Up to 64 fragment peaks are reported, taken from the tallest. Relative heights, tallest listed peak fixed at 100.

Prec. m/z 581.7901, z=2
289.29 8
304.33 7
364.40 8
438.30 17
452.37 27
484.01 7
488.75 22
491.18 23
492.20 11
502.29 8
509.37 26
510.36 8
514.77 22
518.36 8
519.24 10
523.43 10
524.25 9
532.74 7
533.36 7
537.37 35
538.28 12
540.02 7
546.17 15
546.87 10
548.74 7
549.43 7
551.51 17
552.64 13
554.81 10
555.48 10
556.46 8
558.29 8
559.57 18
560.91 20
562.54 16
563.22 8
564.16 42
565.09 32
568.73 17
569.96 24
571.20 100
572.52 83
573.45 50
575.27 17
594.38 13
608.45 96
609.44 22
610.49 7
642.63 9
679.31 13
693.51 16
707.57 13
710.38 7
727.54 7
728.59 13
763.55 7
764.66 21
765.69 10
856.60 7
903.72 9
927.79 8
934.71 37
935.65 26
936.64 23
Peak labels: y3 289.29, b5-H2O 438.30, y4 452.37, y5-H2O 533.36, b6-H2O 537.37, b6-H2O 13C 538.28, y5 551.51, b6 555.48, precursor-H2O 2+ 572.52, b7-H2O 594.38, y6 608.45, y6 13C 609.44, b8-H2O 693.51, y7 707.57, y8 764.66, y8 13C 765.69, b9-H2O 856.60
Match: EGPDGVGVYAAK
Posterior probability: 0.99
Next best: -
Mods: none
Molecular formula: C51H79N13O18
Precursor mass error: -0.8 ppm
Share of listed intensity explained: 35%
Bond coverage: 6 of 11
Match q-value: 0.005

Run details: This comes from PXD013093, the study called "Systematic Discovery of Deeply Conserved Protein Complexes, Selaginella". Biological source: Selaginella moellendorffii. Sample conditions: run type: fraction series; material: green tissue; extract: native protein extract, size exclusion chromatography; fraction: SEC fraction 06. The enzyme used for digestion was trypsin. Instrument for these spectra: Orbitrap Fusion Lumos. Fragment m/z values are accurate only to about 0.5.